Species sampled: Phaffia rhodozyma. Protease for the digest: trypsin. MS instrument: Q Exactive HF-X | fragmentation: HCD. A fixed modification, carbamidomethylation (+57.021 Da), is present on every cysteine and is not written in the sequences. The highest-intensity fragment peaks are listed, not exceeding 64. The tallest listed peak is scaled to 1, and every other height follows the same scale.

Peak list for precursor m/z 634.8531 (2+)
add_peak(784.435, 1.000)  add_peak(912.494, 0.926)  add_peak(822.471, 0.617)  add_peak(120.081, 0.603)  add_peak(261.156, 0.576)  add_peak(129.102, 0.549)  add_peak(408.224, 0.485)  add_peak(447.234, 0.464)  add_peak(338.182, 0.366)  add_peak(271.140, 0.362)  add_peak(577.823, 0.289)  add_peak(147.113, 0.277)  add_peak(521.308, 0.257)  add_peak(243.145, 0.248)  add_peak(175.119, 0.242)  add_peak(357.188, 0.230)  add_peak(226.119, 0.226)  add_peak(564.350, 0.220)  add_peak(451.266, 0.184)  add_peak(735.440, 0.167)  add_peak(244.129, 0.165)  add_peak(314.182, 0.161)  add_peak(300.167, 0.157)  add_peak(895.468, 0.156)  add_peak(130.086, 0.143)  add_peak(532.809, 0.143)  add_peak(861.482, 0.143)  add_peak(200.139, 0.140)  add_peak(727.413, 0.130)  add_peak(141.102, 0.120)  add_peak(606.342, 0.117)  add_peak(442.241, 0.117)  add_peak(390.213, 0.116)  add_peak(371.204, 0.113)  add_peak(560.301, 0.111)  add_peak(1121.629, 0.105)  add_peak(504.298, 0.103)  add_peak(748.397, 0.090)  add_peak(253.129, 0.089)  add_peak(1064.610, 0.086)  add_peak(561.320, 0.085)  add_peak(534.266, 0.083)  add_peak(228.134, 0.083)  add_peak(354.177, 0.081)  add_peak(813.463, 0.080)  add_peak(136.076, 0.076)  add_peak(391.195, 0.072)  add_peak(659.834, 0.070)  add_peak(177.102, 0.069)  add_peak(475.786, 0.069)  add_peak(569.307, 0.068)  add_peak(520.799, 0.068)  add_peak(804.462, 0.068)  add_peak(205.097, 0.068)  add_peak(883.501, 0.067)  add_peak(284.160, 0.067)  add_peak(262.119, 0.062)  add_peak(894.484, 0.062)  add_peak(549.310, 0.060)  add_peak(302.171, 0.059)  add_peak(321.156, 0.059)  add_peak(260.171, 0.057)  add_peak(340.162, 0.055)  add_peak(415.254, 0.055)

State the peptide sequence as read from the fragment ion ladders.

Precursor: m/z 634.8531; charge: 2+; neutral mass: 1267.692 Da.

In the y series, reading runs from the C-terminus and begins at water plus a proton (19.018):
y1 147.113: +128.095 = K
y2 261.156: +114.043 = N
y3 408.224: +147.068 = F
y4 521.308: +113.084 = L/I
y6 735.440: +214.132 = a gap that fits L/I + T (order open)
y7 822.471: +87.031 = S
y ion 1064.610: +242.139 = a gap that fits E + L/I, or K + N (order open)
y ion 1121.629: +57.019 = G
From the final y ion to the full peptide (MH+): 147.07 = F

Here is the b series, read from the N-terminus and starting from a proton (1.007):
b2 205.097: +204.090 = a gap that fits F + G (order open)
b ion 447.234: +242.137 = a gap that fits E + L/I, or K + N (order open)
b ion 534.266: +87.032 = S
b ion 748.397: +214.131 = a gap that fits L/I + T (order open)
b ion 861.482: +113.085 = L/I
From the final b ion to the full peptide (MH+, water subtracted): 389.21 = a stretch of undetermined residues

Result: FG<242.137>S<214.131>LFNK, incomplete where a mass is shown. Mass does not tell L from I, so L stands for either.

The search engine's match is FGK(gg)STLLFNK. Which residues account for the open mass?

Gap 242.137 -> K(gg) (242.138)
Gap 214.131 -> TL (214.132)
Whole peptide: calculated 1267.692 Da, measured 1267.692.

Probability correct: 99%
Identified fragments: {"147.11": "y1", "261.16": "y2", "408.22": "y3", "521.31": "y4", "735.44": "y6", "822.47": "y7", "1064.61": "y8", "532.81": "y8(2+)", "1121.63": "y9", "561.32": "y9(2+)", "205.10": "b2", "447.23": "b3", "534.27": "b4", "748.40": "b6", "861.48": "b7", "129.10": "y1-H2O", "130.09": "y1-NH3", "243.15": "y2-H2O", "244.13": "y2-NH3", "390.21": "y3-H2O", "391.20": "y3-NH3", "804.46": "y7-H2O", "177.10": "a2", "284.16": "internal STL-H2O", "302.17": "internal STL", "415.25": "internal STLL", "120.08": "imm F"}